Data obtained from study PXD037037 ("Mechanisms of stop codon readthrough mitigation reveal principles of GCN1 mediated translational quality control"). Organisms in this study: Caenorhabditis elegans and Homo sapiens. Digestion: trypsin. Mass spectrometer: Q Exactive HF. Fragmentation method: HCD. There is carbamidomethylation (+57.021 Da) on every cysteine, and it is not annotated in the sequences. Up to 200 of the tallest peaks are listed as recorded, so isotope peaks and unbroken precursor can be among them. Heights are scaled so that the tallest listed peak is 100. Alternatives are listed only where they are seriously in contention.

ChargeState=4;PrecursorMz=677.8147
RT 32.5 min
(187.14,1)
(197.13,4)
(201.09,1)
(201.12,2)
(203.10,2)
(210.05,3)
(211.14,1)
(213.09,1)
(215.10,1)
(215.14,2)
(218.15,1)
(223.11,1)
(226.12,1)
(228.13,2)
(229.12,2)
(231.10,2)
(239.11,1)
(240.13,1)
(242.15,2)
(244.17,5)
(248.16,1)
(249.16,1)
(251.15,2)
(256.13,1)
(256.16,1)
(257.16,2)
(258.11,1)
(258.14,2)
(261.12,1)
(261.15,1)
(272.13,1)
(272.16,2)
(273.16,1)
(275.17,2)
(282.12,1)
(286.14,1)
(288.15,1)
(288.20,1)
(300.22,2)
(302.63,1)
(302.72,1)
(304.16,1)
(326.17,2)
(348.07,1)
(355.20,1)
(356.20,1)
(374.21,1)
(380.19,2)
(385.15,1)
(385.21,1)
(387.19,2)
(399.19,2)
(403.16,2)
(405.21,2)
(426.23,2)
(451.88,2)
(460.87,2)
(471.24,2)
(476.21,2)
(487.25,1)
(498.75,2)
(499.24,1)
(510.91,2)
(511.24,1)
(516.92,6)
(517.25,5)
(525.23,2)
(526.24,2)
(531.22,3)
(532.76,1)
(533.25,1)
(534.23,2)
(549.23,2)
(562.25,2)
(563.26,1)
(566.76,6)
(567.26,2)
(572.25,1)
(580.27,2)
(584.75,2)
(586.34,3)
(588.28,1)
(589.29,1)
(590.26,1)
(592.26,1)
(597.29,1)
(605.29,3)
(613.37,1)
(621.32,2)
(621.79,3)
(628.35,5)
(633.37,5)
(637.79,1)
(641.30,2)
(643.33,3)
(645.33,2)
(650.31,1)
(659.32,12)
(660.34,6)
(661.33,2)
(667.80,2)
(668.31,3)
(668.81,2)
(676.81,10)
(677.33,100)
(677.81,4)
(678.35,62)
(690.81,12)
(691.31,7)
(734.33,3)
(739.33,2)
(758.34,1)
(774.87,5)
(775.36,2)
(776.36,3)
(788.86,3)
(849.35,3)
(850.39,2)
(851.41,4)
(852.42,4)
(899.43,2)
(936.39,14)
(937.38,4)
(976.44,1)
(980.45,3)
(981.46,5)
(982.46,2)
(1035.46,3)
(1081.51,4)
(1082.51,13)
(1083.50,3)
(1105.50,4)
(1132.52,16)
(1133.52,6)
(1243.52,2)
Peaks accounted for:
  304.16 y2
  405.21 y3
  605.29 y5
  734.33 y6
  849.35 y7
  936.39 y8
  1035.46 y9
  1132.52 y10
  566.76 y10^2
  661.33 b6
  776.36 b7
  1243.52 b12
  690.81 b13^2
  460.87 b13^3
  739.33 b14^2
  788.86 b15^2
  526.24 b15^3
  643.33 b6-H2O
  677.81 parent^4
  282.12 int SGH
  567.26 y10^2 M+1
  691.31 b13^2 M+1
  1133.52 y10 M+1
Assignment: ALTHTHDAHDSGHPVPVSDEAETER, probability 99%
PTMs: none
Molecular formula: C112H170N36O43
Monoisotopic mass: 2707.2222 Da
Matched intensity: 20%
Backbone bonds with an ion: 13 of 24
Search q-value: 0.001